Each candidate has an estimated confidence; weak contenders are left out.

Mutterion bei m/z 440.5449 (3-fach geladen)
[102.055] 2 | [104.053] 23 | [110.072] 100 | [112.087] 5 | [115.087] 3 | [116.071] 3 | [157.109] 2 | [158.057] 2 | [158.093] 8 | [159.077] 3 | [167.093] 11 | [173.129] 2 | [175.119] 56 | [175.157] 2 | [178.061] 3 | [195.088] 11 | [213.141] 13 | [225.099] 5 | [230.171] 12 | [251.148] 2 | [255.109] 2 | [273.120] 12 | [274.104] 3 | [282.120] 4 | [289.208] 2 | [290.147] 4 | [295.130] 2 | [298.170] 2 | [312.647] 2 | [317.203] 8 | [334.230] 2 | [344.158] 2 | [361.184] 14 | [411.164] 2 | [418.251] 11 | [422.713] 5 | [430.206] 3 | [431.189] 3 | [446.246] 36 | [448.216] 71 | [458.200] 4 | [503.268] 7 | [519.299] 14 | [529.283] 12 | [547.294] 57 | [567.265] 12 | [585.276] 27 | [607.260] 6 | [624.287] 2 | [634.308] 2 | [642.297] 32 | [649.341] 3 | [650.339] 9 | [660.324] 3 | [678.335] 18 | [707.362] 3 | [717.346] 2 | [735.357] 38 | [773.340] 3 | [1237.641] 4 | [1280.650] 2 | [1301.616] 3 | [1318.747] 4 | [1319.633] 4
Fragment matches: imm(E) at 102.055; imm(M) at 104.053; imm(H) at 110.072; imm(R-NH3) at 112.087; y1-H2O at 157.109; y1-NH3 at 158.093; internal SA at 159.077; internal GH-CO at 167.093; y1 at 175.119; internal GH at 195.088; internal HS at 225.099; cleaved tag at 230.171; y2-NH3 at 273.120; internal SAD at 274.104; internal GHS at 282.120; a1 at 289.208; y2 at 290.147; y6-H2O²⁺ at 312.647; b1 at 317.203; y3-NH3 at 344.158; y3 at 361.184; internal HSAD at 411.164; a2 at 418.251; y4-H2O at 430.206; y4-NH3 at 431.189; b2 at 446.246; y4 at 448.216; a3 at 519.299; b3-H2O at 529.283; b3 at 547.294; y5-H2O at 567.265; y5 at 585.276; y6-H2O at 624.287; y6 at 642.297; a4 at 650.339; b4-H2O at 660.324; b4 at 678.335; a5 at 707.362; b5-H2O at 717.346; b5 at 735.357; y7 at 773.340; precursor at 1319.633
Proposed sequence: (+229.16)-SETMGHSADR
Confidence in the match: 0.99
Modifications: a TMT 6/10/11-plex tag on the N-terminus
Chemical formula: C49[13C]4H87N16[15N]O20S
Theoretical neutral mass: 1318.6139 Da
Mass error: -0.7 ppm
Matched intensity: 89%
Bond coverage: 9 of 9
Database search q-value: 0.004
Taxon: Homo sapiens

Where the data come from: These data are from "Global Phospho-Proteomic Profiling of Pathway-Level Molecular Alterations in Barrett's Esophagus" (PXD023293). The biological material was derived from Homo sapiens. The sample: material: esophageal biopsy; multiplexed: Barrett's esophagus, paired adjacent normal and non-Barrett's control biopsies. Peptides were produced with trypsin as the protease. Spectra from Q Exactive HF-X. Multiply charged fragments may be listed at their singly charged m/z, since the data were charge-deconvoluted.